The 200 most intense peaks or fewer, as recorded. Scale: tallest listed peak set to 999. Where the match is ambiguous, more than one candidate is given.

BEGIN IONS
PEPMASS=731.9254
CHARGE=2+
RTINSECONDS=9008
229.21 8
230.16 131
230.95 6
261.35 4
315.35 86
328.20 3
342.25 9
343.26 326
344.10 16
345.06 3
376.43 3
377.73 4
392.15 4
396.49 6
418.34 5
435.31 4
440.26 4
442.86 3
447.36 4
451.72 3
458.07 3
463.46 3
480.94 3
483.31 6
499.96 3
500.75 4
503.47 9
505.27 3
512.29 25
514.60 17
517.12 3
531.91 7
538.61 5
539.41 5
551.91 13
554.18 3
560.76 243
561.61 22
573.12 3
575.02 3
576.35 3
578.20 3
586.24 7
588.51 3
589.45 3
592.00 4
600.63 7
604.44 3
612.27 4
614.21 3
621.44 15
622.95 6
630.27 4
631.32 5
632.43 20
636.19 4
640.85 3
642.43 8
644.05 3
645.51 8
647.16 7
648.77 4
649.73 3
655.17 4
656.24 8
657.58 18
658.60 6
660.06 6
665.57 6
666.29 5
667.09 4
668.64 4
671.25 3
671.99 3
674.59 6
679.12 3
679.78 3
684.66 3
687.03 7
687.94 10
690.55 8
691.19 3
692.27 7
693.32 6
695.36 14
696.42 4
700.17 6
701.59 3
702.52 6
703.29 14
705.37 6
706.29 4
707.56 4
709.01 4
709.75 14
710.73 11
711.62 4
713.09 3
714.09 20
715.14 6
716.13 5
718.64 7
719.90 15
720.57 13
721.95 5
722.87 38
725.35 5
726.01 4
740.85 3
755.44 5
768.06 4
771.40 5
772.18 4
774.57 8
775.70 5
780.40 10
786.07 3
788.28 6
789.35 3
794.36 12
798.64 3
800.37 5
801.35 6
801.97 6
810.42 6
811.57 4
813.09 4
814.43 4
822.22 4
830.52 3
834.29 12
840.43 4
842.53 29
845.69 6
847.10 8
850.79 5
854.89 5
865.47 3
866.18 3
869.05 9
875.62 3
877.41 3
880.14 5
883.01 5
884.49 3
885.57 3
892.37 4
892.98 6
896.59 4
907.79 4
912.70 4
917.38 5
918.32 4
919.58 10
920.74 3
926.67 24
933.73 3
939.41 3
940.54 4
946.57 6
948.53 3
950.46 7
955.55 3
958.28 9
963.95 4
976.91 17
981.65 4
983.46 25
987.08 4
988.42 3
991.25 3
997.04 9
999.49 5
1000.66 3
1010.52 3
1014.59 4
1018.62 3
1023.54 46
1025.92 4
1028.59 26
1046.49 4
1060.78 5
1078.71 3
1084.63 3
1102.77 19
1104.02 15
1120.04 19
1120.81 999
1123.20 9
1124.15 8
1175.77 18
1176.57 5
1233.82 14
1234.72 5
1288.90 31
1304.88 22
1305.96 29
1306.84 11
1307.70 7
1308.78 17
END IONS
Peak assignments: 315.35 a1 | 343.26 b1 | 512.29 y8^2+ | 560.76 y9^2+ | 722.87 precursor-18^2+ | 842.53 b6 | 926.67 y7 | 1023.54 y8 | 1028.59 b7 | 1120.81 y9 | 1288.90 b9
Proposed peptide: (tmt)-LPPGTFWFLR
Est. probability: 0.99
Theoretical neutral mass: 1461.8335 Da | Error: +1.8 ppm | Bond coverage: 6 of 9 | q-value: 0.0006 | Species: Paratrimastix pyriformis | Observed mass: 1461.836 Da | Order not fixed by the main ion series: G4-F6, F8-L9

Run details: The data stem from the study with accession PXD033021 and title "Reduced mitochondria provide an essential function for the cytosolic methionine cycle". Origin (species): Paratrimastix pyriformis. Sample details: material: cells; tmt channels: differential centrifugation subcellular fractions (LOPIT). enzyme=trypsin. The instrument in this experiment was Orbitrap Fusion; ions were fragmented by CID. Fragments were measured at unit resolution, so match them within 0.5 m/z.